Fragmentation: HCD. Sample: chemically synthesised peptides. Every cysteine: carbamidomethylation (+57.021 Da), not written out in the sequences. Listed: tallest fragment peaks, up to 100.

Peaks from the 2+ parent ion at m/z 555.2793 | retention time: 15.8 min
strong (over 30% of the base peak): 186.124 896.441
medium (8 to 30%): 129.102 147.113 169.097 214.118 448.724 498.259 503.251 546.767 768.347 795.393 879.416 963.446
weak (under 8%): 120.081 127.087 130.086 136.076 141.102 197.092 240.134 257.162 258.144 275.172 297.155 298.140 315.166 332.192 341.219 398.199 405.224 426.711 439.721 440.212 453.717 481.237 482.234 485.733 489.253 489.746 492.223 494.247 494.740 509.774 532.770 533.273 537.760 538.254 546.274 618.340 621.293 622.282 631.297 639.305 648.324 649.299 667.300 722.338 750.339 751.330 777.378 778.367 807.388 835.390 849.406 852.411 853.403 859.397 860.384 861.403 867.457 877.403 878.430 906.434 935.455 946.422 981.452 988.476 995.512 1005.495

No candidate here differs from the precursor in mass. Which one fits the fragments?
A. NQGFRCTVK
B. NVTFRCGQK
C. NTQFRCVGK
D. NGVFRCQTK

B, NVTFRCGQK. Matched ions (b and y): 6 for A, 17 for B, 7 for C and 5 for D.

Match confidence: near certain, 99%
Assigned peaks: 120.081 -> imm(F), 129.102 -> y1-H2O, 130.086 -> y1-NH3, 147.113 -> y1, 186.124 -> a2, 197.092 -> b2-NH3, 214.118 -> b2, 257.162 -> y2-H2O, 258.144 -> y2-NH3, 275.172 -> y2, 297.155 -> b3-H2O, 298.140 -> b3-NH3, 315.166 -> b3, 332.192 -> y3, 398.199 -> y6++, 405.224 -> int. TFR, 439.721 -> y7-H2O++, 440.212 -> y7-NH3++, 448.724 -> y7++, 489.253 -> y8-H2O++, 489.746 -> y8-NH3++, 492.223 -> y4, 498.259 -> y8++, 546.274 -> precursor-H2O++, 546.767 -> precursor-NH3++, 618.340 -> b5, 631.297 -> y5-NH3, 648.324 -> y5, 778.367 -> b6, 795.393 -> y6, 807.388 -> a7, 835.390 -> b7, 878.430 -> y7-H2O, 879.416 -> y7-NH3, 896.441 -> y7, 935.455 -> a8, 946.422 -> b8-NH3, 963.446 -> b8, 995.512 -> y8